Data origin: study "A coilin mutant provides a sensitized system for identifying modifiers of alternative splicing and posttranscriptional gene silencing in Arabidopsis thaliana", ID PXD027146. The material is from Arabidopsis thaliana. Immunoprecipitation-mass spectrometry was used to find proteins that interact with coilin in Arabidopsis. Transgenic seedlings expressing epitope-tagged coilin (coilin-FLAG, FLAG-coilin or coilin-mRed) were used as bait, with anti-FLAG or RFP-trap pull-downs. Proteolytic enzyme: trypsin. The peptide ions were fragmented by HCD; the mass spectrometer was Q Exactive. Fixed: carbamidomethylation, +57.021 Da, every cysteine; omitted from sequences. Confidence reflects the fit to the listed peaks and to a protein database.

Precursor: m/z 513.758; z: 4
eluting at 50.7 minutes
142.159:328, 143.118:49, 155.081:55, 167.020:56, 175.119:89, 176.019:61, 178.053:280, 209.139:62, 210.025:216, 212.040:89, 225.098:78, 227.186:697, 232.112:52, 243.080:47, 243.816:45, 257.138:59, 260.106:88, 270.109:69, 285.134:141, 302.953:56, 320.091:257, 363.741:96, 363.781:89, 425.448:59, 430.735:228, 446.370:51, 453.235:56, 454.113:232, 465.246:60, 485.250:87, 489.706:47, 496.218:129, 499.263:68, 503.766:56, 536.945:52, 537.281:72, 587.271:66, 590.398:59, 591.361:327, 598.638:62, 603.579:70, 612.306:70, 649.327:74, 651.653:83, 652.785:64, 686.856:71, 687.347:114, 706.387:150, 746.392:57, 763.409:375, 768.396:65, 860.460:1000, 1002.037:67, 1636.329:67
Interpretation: VCPSHVLDFHPGDAFVVR
Certainty: 0.99
Other possibilities: n/a
Modified residues: only the fixed ones
Formula: C93H138N26O25S
Matched intensity: 40%
Bond coverage: 10 of 17
Precursor neutral mass: 2051.003 Da
Fragment annotation:
175.119,y1
232.112,a2
260.106,b2
270.109,PGD internal
430.735,y8^2
465.246,HVLD internal
499.263,y9^2
536.945,y14^3
537.281,y14^3+i
591.361,y5
649.327,PSHVLD internal
651.653,y17^3
686.856,y12^2
706.387,y6
763.409,y7
860.460,y8